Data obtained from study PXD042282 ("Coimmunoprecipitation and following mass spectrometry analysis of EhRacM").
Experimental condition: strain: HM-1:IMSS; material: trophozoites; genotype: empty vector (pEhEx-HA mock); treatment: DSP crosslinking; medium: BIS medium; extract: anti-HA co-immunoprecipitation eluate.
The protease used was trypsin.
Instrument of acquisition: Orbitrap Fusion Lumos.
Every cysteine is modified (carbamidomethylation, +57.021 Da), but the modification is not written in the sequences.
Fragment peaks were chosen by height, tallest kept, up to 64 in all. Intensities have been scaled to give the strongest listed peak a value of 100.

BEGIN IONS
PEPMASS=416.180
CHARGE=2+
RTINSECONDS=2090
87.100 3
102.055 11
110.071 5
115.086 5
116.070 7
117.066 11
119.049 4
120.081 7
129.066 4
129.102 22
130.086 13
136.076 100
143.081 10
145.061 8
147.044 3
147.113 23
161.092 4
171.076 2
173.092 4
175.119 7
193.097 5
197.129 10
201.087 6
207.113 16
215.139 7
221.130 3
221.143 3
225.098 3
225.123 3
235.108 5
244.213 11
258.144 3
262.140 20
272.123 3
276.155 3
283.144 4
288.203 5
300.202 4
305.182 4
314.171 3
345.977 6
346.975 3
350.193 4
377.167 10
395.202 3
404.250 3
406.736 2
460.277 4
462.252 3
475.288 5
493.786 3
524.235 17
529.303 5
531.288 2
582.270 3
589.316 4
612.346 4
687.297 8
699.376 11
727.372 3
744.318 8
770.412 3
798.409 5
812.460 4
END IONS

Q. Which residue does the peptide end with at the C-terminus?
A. That is lysine (K).

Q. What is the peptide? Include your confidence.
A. SGYFDDK (prob. 0.99)

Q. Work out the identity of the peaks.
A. 136.076 Y immonium, 147.113 y1, 129.102 y1-H2O, 262.140 y2, 524.235 y4, 130.086 y1-NH3, 117.066 a2, 377.167 y3, 744.318 y6, 145.061 b2, 687.297 y5, 120.081 F immonium
Probably co-isolated: YAAEISHAVSAK (3+), giving 235.108 b2, 305.182 y3, 404.250 y4, 475.288 y5, 612.346 y6, 699.376 y7, 812.460 y8